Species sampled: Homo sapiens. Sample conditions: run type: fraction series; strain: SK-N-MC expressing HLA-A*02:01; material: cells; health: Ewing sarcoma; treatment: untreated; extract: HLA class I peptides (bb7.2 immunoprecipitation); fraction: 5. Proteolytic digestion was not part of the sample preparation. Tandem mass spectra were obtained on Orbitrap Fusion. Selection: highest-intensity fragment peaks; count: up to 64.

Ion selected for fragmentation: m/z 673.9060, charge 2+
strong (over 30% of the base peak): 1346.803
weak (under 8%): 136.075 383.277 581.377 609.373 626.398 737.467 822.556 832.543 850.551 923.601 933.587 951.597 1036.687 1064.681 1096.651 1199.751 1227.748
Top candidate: RLLPEKLTIYT (99%)
Elemental formula: C63H107N15O17
Monoisotopic mass: 1345.7969 Da
Error: +0.4 ppm
Bond coverage: 7 of 10
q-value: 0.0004
From protein: Nuclear cap-binding protein subunit 1 (NCBP1, Q09161)
Protein's organism: Homo sapiens
Stretches of unproven order: R1-L3, P4-E5
Peak identities: 136.075 = imm Y, 383.277 = b3, 581.377 = a5, 609.373 = b5, 737.467 = b6, 822.556 = a7, 832.543 = b7-18, 850.551 = b7, 923.601 = a8, 933.587 = b8-18, 951.597 = b8, 1036.687 = a9, 1064.681 = b9, 1199.751 = a10, 1227.748 = b10, 1346.803 = p